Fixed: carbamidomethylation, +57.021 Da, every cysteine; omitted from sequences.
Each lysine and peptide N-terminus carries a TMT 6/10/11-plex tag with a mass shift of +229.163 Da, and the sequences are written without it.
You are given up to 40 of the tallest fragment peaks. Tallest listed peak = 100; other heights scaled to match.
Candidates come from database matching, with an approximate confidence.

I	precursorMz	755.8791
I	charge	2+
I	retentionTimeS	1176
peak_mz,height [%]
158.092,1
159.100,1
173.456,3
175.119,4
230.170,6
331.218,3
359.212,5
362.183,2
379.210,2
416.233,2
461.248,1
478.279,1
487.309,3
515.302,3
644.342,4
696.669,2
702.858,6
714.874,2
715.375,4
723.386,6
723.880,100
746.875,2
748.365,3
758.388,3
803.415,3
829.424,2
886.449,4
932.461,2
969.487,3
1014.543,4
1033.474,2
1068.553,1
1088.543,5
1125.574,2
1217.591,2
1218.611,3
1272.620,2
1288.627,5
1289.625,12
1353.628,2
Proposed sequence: EGVENAGM(ox)VGFR, 99%
Calculated monoisotopic mass: 1509.7449 Da; Matched intensity: 74%; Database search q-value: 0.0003
Fragment assignments:
y1-NH3	158.092
y1	175.119
intact tag	230.170
a1	331.218
b1	359.212
y3-NH3	362.183
y3	379.210
b2	416.233
y4-NH3	461.248
y4	478.279
a3	487.309
b3	515.302
b4	644.342
prec-CH4SO(2+)	723.880
prec-H2O(2+)	746.875
b5	758.388
y8-CH4SO	803.415
b6	829.424
b7	886.449
y9-CH4SO	932.461
b8-CH4SO	969.487
b8	1033.474
b9-CH4SO	1068.553
y11-CH4SO	1088.543
b10-CH4SO	1125.574

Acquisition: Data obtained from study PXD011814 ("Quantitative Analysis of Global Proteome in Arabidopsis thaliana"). Species: Arabidopsis thaliana. Experimental condition: material: seedling. Digested with trypsin. Acquisition: HCD on Q Exactive.